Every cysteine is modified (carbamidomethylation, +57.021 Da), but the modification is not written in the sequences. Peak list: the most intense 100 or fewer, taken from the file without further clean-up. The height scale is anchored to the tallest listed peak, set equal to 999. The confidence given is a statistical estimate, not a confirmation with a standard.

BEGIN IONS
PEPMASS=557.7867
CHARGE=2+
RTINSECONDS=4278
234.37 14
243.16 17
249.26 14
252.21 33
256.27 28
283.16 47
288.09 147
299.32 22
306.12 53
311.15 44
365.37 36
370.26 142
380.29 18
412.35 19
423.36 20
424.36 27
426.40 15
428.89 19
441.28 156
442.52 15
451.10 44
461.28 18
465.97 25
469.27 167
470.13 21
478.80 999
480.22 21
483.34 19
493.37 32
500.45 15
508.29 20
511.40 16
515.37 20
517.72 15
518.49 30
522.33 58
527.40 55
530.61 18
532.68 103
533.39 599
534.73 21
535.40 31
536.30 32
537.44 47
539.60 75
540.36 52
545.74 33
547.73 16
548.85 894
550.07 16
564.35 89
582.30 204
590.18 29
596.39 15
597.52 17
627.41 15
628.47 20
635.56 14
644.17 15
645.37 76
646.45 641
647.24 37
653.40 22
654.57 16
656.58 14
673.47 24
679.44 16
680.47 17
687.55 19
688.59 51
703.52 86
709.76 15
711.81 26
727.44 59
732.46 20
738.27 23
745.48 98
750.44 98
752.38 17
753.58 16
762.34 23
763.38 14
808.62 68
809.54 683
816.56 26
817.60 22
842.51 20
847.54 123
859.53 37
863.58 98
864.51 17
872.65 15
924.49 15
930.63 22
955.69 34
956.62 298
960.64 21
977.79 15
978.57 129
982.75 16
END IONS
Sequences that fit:
1. ASFYIYNTK(+8.01) (confidence 0.99)
Modifications: a heavy SILAC label on K9; Molecular formula: C47[13C]6H75N9[15N]2O15; Monoisotopic mass: 1113.5586 Da; Mass error: +0.2 ppm; From protein: Probable cysteine desulfurase (csd, P63518); Taxon: Staphylococcus aureus; Observed mass: 1113.559 Da; Order not fixed by the main ion series: none
Ions assigned: 256.27 = y2, 288.09 = b3-H2O, 370.26 = y3, 441.28 = a4, 469.27 = b4, 470.13 = b4 13C, 478.80 = y7 2+, 522.33 = y8 2+, 533.39 = y4, 548.85 = precursor-H2O 2+, 564.35 = b5-H2O, 582.30 = b5, 628.47 = y5-H2O, 646.45 = y5, 727.44 = b6-H2O, 745.48 = b6, 809.54 = y6, 842.51 = b7-NH3, 859.53 = b7, 956.62 = y7, 960.64 = b8

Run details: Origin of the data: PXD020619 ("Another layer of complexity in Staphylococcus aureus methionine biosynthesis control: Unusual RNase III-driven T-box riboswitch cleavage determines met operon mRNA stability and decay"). This one is from Staphylococcus aureus subsp. aureus str. Newman. The sample was digested using trypsin. How were the ions fragmented? By CID. Fragment m/z values are accurate only to about 0.5.